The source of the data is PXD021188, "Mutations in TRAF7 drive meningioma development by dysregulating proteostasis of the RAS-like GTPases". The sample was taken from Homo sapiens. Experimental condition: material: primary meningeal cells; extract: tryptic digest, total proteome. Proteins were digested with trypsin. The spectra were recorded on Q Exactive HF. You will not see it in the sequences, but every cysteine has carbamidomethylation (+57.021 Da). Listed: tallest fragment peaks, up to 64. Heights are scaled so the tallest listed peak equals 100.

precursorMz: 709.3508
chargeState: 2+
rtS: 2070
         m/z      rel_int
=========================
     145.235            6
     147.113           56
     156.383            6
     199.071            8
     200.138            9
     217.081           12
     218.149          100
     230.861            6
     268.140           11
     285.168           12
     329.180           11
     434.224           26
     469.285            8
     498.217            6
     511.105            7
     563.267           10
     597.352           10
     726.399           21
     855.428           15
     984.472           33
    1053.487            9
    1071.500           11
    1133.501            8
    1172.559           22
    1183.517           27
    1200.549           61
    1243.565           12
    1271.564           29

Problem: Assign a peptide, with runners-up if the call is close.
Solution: QRLAQEEESEAK, probability 0.98

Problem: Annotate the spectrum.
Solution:
- y1, 147.113
- y2, 218.149
- y4, 434.224
- y5, 563.267
- b2, 285.168
- b4, 469.285
- b5, 597.352
- b6, 726.399
- b7, 855.428
- b8, 984.472
- b9, 1071.500
- b10, 1200.549
- b11, 1271.564
- y2-H2O, 200.138
- y3-H2O, 329.180
- b2-NH3, 268.140
- b9-H2O, 1053.487
- b10-NH3, 1183.517
- a10, 1172.559
- int ES-H2O, 199.071
- int ES, 217.081

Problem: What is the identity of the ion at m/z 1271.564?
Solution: m/z 1271.564 is b11: the first 11 residues (QRLAQEEESEA), charge 1+.

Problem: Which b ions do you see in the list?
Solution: b2, b4, b5, b6, b7, b8, b9, b10 and b11.